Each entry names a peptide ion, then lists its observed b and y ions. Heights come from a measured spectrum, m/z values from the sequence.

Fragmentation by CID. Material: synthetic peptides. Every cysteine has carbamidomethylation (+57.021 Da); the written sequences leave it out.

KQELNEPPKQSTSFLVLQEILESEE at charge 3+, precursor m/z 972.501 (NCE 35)
277.103	1	y(2)
364.135	3	y(3)
386.203	2	b(3)
420.217	1	b(7)²⁺
493.178	3	y(4)
499.287	4	b(4)
606.262	6	y(5)
613.330	2	b(5)
640.336	7	b(11)²⁺
690.859	7	b(12)²⁺
719.346	6	y(6)
734.376	4	b(13)²⁺
742.373	15	b(6)
807.910	20	b(14)²⁺
839.426	11	b(7)
848.388	20	y(7)
864.452	33	b(15)²⁺
913.986	100	b(16)²⁺
936.479	13	b(8)
976.447	2	y(8)
990.512	4	y(17)²⁺
1034.557	21	b(18)²⁺
1064.573	4	b(9)
1087.565	20	y(19)²⁺
1089.531	25	y(9)
1099.079	19	b(19)²⁺
1152.086	6	y(20)²⁺
1155.621	47	b(20)²⁺
1188.599	12	y(10)
1192.632	3	b(10)
1209.108	6	y(21)²⁺
1212.163	38	b(21)²⁺
1265.650	5	y(22)²⁺
1276.684	53	b(22)²⁺
1279.664	6	b(11)
1301.683	4	y(11)
1320.200	15	b(23)²⁺
1380.712	2	b(12)
1384.721	12	b(24)²⁺
1448.752	1	y(12)
1467.744	1	b(13)
1535.784	3	y(13)
1614.812	1	b(14)
1636.832	1	y(14)
1723.864	1	y(15)
1727.896	1	b(15)

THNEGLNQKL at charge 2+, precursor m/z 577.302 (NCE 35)
239.114	55	b(2)
260.197	12	y(2)
270.114	1	b(5)²⁺
353.157	9	b(3)
388.255	4	y(3)
447.707	3	b(8)²⁺
482.199	17	b(4)
502.298	25	y(4)
511.754	19	b(9)²⁺
526.778	32	y(9)²⁺
539.221	6	b(5)
615.382	3	y(5)
652.305	34	b(6)
672.404	22	y(6)
766.348	19	b(7)
801.446	17	y(7)
894.406	45	b(8)
915.489	100	y(8)
1022.501	2	b(9)
1052.548	1	y(9)

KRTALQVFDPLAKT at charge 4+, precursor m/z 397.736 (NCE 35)
120.066	2	y(1)
129.422	2	b(3)³⁺
143.105	1	b(2)²⁺
153.101	1	b(4)³⁺
160.102	1	y(3)²⁺
190.796	1	b(5)³⁺
193.629	1	b(3)²⁺
233.482	1	b(6)³⁺
248.160	1	y(2)
265.171	28	y(5)²⁺
285.690	1	b(5)²⁺
319.198	41	y(3)
322.684	3	y(6)²⁺
349.719	3	b(6)²⁺
386.221	5	b(10)³⁺
386.251	5	b(3)
396.219	1	y(7)²⁺
432.282	8	y(4)
445.753	1	y(8)²⁺
447.594	1	b(12)³⁺
457.288	1	b(4)
490.293	1	b(13)³⁺
509.782	1	y(9)²⁺
529.334	13	y(5)
530.301	100	b(9)²⁺
566.324	1	y(10)²⁺
570.372	2	b(5)
601.843	1	y(11)²⁺
635.369	1	b(11)²⁺
644.361	3	y(6)
652.366	1	y(12)²⁺
670.888	1	b(12)²⁺
698.431	1	b(6)
791.430	1	y(7)
797.499	1	b(7)
944.568	1	b(8)
1059.595	1	b(9)

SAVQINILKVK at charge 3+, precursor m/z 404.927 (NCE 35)
123.594	1	y(2)²⁺
147.113	1	y(1)
159.076	12	b(2)
244.184	1	y(4)²⁺
246.181	1	y(2)
258.145	5	b(3)
357.747	2	y(6)²⁺
374.276	1	y(3)
386.203	6	b(4)
414.289	4	y(7)²⁺
478.319	22	y(8)²⁺
484.300	1	b(9)²⁺
487.360	3	y(4)
499.287	1	b(5)
527.853	100	y(9)²⁺
563.371	8	y(10)²⁺
600.444	1	y(5)
613.330	1	b(6)
714.487	1	y(6)
726.414	1	b(7)
827.571	1	y(7)
839.499	1	b(8)
967.594	1	b(9)

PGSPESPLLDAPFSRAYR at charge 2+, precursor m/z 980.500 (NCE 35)
338.182	1	y(2)
339.166	1	b(4)
409.219	3	y(3)
468.209	3	b(5)
555.241	5	b(6)
565.320	1	y(4)
598.315	1	y(10)²⁺
652.294	3	b(7)
652.353	3	y(5)
654.857	1	y(11)²⁺
703.383	5	y(12)²⁺
746.899	41	y(13)²⁺
765.378	3	b(8)
776.394	1	b(15)²⁺
799.421	1	y(6)
811.420	27	y(14)²⁺
859.947	11	y(15)²⁺
878.462	6	b(9)
893.444	1	b(17)²⁺
896.474	6	y(7)
903.463	8	y(16)²⁺
931.973	4	y(17)²⁺
967.511	100	y(8)
993.489	32	b(10)
1064.526	3	b(11)
1082.538	3	y(9)
1161.579	1	b(12)
1195.622	1	y(10)
1308.647	1	b(13)
1308.706	1	y(11)
1405.759	2	y(12)
1492.791	1	y(13)
1551.780	1	b(15)
1621.833	1	y(14)
1622.817	1	b(16)
1718.886	1	y(15)
1785.881	4	b(17)
1805.918	1	y(16)
1862.940	1	y(17)

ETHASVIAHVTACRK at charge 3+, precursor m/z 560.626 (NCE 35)
231.098	1	b(2)
232.126	1	y(3)²⁺
303.214	2	y(2)
313.151	1	b(6)²⁺
318.168	1	y(5)²⁺
367.703	15	y(6)²⁺
368.156	15	b(3)
405.211	2	b(8)²⁺
436.232	13	y(7)²⁺
439.194	7	b(4)
463.245	6	y(3)
471.751	14	y(8)²⁺
473.741	25	b(9)²⁺
523.275	17	b(10)²⁺
526.226	4	b(5)
528.293	32	y(9)²⁺
534.282	66	y(4)
573.799	3	b(11)²⁺
577.827	21	y(10)²⁺
609.317	2	b(12)²⁺
621.343	100	y(11)²⁺
625.294	3	b(6)
635.329	57	y(5)
656.861	91	y(12)²⁺
689.333	3	b(13)²⁺
725.391	28	y(13)²⁺
734.398	35	y(6)
738.378	2	b(7)
767.383	23	b(14)²⁺
809.415	4	b(8)
871.457	3	y(7)
942.494	1	y(8)
946.474	1	b(9)
1241.678	1	y(11)